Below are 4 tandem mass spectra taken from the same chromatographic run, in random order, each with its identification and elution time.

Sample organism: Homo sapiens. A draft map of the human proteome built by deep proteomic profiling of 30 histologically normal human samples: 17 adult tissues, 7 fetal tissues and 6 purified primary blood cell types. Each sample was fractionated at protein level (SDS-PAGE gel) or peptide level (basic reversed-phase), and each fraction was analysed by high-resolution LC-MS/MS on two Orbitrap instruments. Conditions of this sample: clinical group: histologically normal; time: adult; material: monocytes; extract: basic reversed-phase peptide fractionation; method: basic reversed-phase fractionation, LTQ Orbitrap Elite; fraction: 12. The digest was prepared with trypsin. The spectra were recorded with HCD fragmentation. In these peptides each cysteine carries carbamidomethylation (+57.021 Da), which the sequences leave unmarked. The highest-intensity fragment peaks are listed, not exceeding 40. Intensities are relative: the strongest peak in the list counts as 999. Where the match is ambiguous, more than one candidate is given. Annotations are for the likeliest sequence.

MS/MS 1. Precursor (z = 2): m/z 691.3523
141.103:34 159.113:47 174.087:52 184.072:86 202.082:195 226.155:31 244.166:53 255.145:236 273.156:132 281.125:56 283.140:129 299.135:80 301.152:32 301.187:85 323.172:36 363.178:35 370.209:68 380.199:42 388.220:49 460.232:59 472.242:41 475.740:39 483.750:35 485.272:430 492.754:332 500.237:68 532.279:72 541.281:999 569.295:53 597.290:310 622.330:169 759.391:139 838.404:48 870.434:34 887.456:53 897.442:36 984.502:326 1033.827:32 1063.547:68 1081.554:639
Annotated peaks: y2 at 244.166; y3 at 301.187; y4 at 388.220; y5 at 485.272; y6 at 622.330; y7 at 759.391; y7(2+) at 380.199; y8 at 887.456; y9 at 984.502; y9(2+) at 492.754; y10 at 1081.554; y10(2+) at 541.281; b3 at 202.082; b4 at 301.152; b9 at 897.442; y2-H2O at 226.155; y4-H2O at 370.209; y9-H2O(2+) at 483.750; y10-H2O at 1063.547; y10-H2O(2+) at 532.279; b3-H2O at 184.072; b4-H2O at 283.140; a3 at 174.087; a4 at 273.156; int(PPQ) at 323.172; int(PQH) at 363.178; int(PPQH) at 460.232; int(PQHH) at 500.237; int(PPQHH) at 597.290
Possible peptides: {"GGSVPPQHHPSGPK": 0.99}
RT: 9.8 min

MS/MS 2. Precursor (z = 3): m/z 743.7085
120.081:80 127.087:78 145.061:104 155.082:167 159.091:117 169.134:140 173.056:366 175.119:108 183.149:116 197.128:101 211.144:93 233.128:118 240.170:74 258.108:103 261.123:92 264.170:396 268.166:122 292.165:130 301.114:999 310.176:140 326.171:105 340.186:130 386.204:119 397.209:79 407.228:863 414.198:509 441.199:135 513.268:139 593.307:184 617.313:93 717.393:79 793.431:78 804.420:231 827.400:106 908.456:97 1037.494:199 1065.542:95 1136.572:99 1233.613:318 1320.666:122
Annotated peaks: y2 at 310.176; y3 at 407.228; y4 at 593.307; y6 at 793.431; y6(2+) at 397.209; y7 at 908.456; y8 at 1037.494; y9 at 1136.572; y10 at 1233.613; y10(2+) at 617.313; y11 at 1320.666; b1 at 173.056; b2 at 301.114; b3 at 414.198; b4 at 513.268; y2-H2O at 292.165; a1 at 145.061; a3 at 386.204; int(GP-CO) at 127.087; int(GP) at 155.082; int(PV-CO) at 169.134; int(PL-CO) at 183.149; int(PV) at 197.128; int(PL) at 211.144; int(PY-CO) at 233.128; int(PY) at 261.123; int(GPL) at 268.166; int(PVE) at 326.171; int(PLE) at 340.186; int(PVED) at 441.199; imm(W) at 159.091
Possible peptides: {"[Carbamyl]-EQIVGPLESPVEDSLWPYK": 0.99}
RT: 74.9 min

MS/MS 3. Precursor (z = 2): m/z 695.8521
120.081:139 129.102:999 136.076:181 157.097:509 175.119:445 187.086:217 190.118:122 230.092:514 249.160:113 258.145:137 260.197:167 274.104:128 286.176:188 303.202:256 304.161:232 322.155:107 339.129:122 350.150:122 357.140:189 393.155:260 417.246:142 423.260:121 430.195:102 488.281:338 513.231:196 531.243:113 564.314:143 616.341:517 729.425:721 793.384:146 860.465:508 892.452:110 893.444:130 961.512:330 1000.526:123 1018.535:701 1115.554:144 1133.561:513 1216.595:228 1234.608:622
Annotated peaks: y1 at 175.119; y2 at 304.161; y3 at 417.246; y4 at 488.281; y5 at 616.341; y6 at 729.425; y7 at 860.465; y8 at 961.512; y9 at 1018.535; y10 at 1133.561; y11 at 1234.608; b1 at 157.097; b2 at 258.145; b4 at 430.195; b5 at 531.243; b11 at 1216.595; y9-H2O at 1000.526; y10-H2O at 1115.554; b5-H2O at 513.231; a1 at 129.102; int(TDG) at 274.104
Possible peptides: {"[Carbamyl]-ITDGTMLQAIER": 0.99}
RT: 65.5 min

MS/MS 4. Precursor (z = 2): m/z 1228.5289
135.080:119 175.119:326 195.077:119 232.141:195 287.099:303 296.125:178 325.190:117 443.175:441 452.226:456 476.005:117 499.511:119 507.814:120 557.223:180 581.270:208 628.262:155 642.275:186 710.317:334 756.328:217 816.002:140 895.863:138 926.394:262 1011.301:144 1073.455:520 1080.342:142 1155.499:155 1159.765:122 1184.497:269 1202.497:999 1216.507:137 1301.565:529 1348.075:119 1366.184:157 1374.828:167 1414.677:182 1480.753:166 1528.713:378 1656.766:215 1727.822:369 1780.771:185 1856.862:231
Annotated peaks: y1 at 175.119; y2 at 232.141; y4 at 452.226; y5 at 581.270; y6 at 710.317; y8 at 926.394; y9 at 1073.455; y10 at 1202.497; y11 at 1301.565; y13 at 1528.713; y14 at 1656.766; y16 at 1856.862; b2 at 287.099; b10 at 1155.499; y10-H2O at 1184.497; y11-H2O(2+) at 642.275; y13-NH3(2+) at 756.328; int(PSEE) at 443.175
Possible peptides: {"[Carbamyl]-ENPSEEAQNLVEFTDEEGYGR": 0.99}
RT: 65.7 min